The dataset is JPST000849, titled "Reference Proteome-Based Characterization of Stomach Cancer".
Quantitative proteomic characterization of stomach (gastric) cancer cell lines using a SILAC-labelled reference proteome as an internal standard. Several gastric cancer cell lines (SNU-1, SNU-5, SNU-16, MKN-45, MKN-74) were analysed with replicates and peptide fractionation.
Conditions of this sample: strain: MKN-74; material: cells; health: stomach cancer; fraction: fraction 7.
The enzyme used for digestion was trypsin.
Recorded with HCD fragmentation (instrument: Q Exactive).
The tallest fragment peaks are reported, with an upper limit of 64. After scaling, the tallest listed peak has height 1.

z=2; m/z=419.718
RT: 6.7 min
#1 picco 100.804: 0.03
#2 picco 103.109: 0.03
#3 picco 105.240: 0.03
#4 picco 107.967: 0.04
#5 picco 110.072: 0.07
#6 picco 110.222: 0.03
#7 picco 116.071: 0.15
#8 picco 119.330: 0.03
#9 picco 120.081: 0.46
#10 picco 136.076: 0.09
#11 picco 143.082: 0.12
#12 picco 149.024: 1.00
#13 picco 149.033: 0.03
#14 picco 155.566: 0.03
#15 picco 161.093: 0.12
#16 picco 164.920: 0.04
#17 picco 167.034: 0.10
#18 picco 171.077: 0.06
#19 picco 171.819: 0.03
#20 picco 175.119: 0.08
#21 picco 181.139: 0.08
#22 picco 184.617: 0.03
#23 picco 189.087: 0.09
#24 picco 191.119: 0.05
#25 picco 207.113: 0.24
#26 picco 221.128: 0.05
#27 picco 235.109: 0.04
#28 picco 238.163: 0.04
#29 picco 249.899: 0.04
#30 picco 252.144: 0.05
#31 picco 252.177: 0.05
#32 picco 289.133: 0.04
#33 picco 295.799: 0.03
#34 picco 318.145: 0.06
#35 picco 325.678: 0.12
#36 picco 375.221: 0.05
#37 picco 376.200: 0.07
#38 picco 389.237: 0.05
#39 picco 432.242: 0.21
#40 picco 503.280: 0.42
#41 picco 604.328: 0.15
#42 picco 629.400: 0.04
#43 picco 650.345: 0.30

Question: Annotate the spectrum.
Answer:
y1	181.14
y2	238.16
y3	375.22
y4	432.24
y5	503.28
y5++	252.14
y6	650.35
y6++	325.68
y7++	376.20
b2	189.09
b2-H2O	171.08
b3-H2O	318.15
a2	161.09
imm. H	110.07
imm. F	120.08

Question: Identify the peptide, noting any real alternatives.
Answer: STFAGHGR[Label:13C(6)]
Match probability: 99%

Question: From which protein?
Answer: Lysosomal alpha-glucosidase (GAA, P10253), residues 601 to 608.

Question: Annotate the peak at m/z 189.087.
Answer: That peak, m/z 189.087, is b2: the first 2 residues (ST), charge 1+.